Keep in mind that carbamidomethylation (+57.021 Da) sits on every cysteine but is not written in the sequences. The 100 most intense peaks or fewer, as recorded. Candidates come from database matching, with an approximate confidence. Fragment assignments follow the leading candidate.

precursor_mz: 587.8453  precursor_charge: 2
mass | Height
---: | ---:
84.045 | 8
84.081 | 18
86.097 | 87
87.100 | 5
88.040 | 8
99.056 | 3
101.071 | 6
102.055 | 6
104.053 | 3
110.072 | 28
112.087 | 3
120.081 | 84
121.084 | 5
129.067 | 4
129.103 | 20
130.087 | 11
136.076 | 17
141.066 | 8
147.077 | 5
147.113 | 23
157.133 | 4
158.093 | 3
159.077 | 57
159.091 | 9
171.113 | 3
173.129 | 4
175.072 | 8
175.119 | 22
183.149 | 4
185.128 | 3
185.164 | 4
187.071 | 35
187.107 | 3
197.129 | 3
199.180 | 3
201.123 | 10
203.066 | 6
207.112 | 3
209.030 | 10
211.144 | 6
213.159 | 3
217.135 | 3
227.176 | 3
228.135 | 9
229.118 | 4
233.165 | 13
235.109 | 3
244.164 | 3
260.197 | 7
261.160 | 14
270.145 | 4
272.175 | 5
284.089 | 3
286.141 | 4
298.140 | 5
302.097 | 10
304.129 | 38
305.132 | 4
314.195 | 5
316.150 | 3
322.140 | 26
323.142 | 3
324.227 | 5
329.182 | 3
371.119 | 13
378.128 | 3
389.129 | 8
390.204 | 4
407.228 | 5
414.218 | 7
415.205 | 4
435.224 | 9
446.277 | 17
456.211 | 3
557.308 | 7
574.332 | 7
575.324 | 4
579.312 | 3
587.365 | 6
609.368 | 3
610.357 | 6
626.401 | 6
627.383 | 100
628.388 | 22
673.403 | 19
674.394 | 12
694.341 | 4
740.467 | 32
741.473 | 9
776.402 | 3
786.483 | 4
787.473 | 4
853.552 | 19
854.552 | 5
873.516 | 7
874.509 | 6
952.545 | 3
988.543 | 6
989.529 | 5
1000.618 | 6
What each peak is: 175.119 = y1; 627.383 = y5; 314.195 = y5++; 740.467 = y6; 853.552 = y7; 1000.618 = y8; 175.072 = b2; 322.140 = b3; 435.224 = b4; 158.093 = y1-NH3; 610.357 = y5-NH3; 304.129 = b3-H2O; 147.077 = a2; 407.228 = a4; 183.149 = internal LP-CO; 199.180 = internal LL-CO; 207.112 = internal SF-CO; 211.144 = internal LP; 227.176 = internal LL; 233.165 = internal FL-CO; 235.109 = internal SF; 261.160 = internal FL; 324.227 = internal LLP; 86.097 = immonium L/I; 112.087 = immonium R-NH3; 120.081 = immonium F; 87.100 = immonium L/I iso1; 121.084 = immonium F iso1; 305.132 = b3-H2O iso1; 323.142 = b3 iso1; 628.388 = y5 iso1; 741.473 = y6 iso1; 854.552 = y7 iso1
Matches:
#1 SSFLLPLLQ(+0.98)R (0.95)
Mods: deamidation on Q9; Formula: C55H91N13O15; Explained intensity: 51%; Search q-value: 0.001; Protein match: Putative alpha-L-fucosidase (M513_09593, A0A085N419); Protein's organism: Trichuris suis; Measured neutral mass: 1173.676 Da

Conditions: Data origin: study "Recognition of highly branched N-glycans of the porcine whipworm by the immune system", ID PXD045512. This one is from Trichuris suis. The sample was digested using trypsin. Acquired on Q Exactive.